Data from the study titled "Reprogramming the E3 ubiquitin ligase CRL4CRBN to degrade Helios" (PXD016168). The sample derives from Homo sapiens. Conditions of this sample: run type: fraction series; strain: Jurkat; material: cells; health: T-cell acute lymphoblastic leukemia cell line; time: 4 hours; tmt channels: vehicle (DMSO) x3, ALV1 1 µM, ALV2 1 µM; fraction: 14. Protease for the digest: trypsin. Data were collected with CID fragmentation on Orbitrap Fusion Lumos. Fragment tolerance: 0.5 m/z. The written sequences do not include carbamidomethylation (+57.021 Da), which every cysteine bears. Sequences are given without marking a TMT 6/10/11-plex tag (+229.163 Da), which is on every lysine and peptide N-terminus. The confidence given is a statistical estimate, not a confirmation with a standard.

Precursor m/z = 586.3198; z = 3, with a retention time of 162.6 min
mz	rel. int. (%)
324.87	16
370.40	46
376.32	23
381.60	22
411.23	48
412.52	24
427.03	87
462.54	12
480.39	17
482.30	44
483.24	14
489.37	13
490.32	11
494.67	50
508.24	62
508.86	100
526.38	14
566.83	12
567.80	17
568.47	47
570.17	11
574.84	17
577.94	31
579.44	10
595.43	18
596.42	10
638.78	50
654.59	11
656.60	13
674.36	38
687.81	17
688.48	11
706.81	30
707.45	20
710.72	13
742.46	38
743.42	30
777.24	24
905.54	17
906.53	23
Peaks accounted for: 427.03 is b5++ | 508.24 is b6++ | 638.78 is b8++ | 411.23 is y4 | 370.40 is b4++ | 482.30 is y5 | 674.36 is b9++ | 742.46 is y7 | 595.43 is y6 | 905.54 is y8 | 480.39 is b2 | 483.24 is y5 M+1 | 579.44 is b3
Assignment: IHVCLYFIAPTGH
Estimated confidence: 99%
Theoretical neutral mass: 1755.9333 Da
Error: +2.4 ppm
Bonds covered: 8 of 12
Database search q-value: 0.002
Species: Homo sapiens
Neutral mass: 1755.938 Da
Stretches of unproven order: I1-H2, P10-H13